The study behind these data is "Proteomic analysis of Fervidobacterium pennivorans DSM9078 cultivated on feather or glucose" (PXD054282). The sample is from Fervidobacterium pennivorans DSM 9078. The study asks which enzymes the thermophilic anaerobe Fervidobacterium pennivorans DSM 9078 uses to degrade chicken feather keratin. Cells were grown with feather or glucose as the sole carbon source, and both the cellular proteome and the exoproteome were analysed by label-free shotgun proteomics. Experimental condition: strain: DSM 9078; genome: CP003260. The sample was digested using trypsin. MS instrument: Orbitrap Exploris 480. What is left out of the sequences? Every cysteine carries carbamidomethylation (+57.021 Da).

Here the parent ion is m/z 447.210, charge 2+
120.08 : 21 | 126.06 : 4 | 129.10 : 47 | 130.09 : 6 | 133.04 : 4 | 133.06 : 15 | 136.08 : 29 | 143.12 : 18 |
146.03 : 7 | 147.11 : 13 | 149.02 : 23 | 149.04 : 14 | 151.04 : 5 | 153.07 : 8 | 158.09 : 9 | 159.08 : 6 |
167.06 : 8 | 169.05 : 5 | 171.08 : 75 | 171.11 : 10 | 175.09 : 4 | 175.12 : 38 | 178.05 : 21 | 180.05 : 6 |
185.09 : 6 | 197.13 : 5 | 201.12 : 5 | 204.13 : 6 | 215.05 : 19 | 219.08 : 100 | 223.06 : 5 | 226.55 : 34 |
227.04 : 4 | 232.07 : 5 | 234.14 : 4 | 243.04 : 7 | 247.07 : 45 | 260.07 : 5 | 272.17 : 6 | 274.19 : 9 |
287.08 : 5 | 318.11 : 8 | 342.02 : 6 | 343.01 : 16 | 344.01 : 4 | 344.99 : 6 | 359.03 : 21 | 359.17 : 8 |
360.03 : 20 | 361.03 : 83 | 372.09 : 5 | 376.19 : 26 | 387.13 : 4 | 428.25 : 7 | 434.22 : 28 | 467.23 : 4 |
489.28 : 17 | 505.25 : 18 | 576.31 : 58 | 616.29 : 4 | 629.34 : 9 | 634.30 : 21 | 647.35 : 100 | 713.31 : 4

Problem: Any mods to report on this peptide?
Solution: None.

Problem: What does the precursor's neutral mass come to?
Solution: From (m/z − 1.00728) × 2 we get 892.405 Da.

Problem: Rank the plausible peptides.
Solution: DMASISNR (0.98)

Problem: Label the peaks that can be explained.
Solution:
mz,ion
158.09,y1-NH3
175.12,y1
219.08,a2
247.07,b2
318.11,b3
359.17,y3-NH3
376.19,y3
387.13,b4-H2O
489.28,y4
576.31,y5
629.34,y6-H2O
647.35,y6

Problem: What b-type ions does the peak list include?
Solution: b2 and b3.

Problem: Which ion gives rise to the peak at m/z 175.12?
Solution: The peak at m/z 175.12 belongs to y1, i.e. the last residue (R), charge 1+.